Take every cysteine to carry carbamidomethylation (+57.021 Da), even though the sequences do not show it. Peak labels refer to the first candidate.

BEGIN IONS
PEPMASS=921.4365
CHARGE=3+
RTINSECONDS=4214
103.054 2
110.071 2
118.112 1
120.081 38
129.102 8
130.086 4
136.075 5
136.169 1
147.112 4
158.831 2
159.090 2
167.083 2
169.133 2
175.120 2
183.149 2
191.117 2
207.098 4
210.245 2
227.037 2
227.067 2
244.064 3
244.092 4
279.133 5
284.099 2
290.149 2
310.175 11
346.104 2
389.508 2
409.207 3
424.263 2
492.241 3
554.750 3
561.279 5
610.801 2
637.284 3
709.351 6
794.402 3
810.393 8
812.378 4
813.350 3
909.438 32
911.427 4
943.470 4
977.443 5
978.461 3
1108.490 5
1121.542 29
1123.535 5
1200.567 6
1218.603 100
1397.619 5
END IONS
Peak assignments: y(1) +K 147.112; y(2) +Y 310.175; y(6) 709.351; y(7) +T 810.393; y(10) +PDV 1121.542; y(10) 2+ 561.279; y(11) +P 1218.603; y(21) 2+ 1200.567; b(4) 492.241; b(8) 977.443; b(9) +M 1108.490; b(9) 2+ 554.750; b(12) +FAA 1397.619; y(1)-H2O 129.102; y(1)-NH3 130.086; b(14)-H2O 2+ 812.378; internal-DQ 244.092; internal-FAA 290.149; internal-PPDV 409.207; F immonium 120.081; Y immonium 136.075
Possible peptides: {"FSKEEIDQMFAAFPPDVTGNLDYK": 0.90}
Molecular formula: C126H184N28O40S | Calculated monoisotopic mass: 2761.2945 Da | Bonds covered: 11 of 23 | Protein match: Myosin regulatory light chain 2, ventricular/cardiac muscle isoform (Myl2, P51667) | Location: 130-153 | Organism: Mus musculus

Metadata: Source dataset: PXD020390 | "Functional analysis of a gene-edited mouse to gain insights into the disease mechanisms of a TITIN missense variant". Material from Mus musculus was analysed. Sample conditions: material: heart. The digestion used trypsin. Instrument of acquisition: Q Exactive.